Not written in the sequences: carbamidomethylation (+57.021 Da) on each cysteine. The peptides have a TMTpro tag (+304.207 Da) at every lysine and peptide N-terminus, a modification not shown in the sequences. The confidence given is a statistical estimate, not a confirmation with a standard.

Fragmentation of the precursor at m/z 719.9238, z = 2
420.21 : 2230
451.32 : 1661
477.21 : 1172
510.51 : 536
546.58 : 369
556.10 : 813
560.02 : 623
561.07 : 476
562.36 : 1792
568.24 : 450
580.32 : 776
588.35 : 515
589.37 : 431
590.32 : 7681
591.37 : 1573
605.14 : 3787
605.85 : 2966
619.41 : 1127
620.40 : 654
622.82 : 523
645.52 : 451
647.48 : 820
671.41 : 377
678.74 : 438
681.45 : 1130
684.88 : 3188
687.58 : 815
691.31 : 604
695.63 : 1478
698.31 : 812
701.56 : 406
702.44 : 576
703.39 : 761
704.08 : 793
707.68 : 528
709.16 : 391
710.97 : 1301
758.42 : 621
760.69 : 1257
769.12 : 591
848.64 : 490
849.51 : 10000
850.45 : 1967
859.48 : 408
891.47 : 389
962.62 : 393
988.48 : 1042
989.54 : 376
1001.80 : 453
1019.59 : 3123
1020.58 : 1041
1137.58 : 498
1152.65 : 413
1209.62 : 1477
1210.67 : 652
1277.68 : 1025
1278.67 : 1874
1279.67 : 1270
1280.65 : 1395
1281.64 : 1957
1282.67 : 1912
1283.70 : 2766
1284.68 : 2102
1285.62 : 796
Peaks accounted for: 849.51: y5, 590.32: b3, 1019.59: y7, 420.21: b1, 850.45: y5+i, 562.36: a3 or y2-H2O, 451.32: y1, 591.37: b3+i, 710.97: parent-H2O²⁺, 477.21: b2, 681.45: y3, 988.48: b7, 1020.58: y7+i, 580.32: y2, 758.42: b5, 859.48: b6, 962.62: y6, 989.54: b7+i
Top candidate: DGLPATEK [near certain, 99%]
Molecular formula: C51[13C]14H109N11[15N]4O20
Calculated mass: 1437.8324 Da
Share of listed intensity explained: 45%
Bonds covered: 6 of 7
Protein: Vascular endothelial growth factor receptor 1 (FLT1, P17948)
Location: 372-379
Observed mass: 1437.833 Da
Order not shown by the fragments: P4-A5

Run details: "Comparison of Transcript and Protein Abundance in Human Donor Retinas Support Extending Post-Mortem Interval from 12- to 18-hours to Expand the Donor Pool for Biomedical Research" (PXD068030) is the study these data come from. Sample organism: Homo sapiens. Experimental condition: material: retina (macular punch inferior to fovea); mixed in multiplex: post-mortem interval 12 h and 18 h, 7 donors; fraction: high pH fraction 22% acetonitrile. Peptides were produced with trypsin as the protease. Which instrument and fragmentation? Orbitrap Eclipse and CID. Fragment m/z values are accurate only to about 0.5.